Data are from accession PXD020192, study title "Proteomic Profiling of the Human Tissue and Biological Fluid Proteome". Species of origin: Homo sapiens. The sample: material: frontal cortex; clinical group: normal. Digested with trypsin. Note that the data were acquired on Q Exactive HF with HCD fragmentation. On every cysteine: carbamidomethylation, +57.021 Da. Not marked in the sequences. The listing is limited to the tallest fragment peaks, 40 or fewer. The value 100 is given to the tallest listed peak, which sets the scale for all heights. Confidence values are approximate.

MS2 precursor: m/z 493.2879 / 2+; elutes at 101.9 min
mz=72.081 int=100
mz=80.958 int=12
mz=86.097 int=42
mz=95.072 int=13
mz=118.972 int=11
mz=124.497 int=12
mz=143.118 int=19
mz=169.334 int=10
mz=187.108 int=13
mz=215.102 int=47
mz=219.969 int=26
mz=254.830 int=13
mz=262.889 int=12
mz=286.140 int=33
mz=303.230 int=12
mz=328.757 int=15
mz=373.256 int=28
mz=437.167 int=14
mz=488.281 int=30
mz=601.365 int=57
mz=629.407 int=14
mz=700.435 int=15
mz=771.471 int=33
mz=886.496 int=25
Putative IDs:
* VDAVLDVVR | 0.99
Modifications: none
Molecular formula: C43H76N12O14
Calculated mass: 984.5604 Da
Matched intensity: 70%
Observed mass: 984.561 Da
Order taken from the database: V7-R9
Assigned peaks:
ion	m/z
immonium V	72.08
y5	601.37
b2	215.10
immonium L/I	86.10
y7	771.47
b3	286.14
y4	488.28
y3	373.26
y8	886.50
y6	700.44
a2	187.11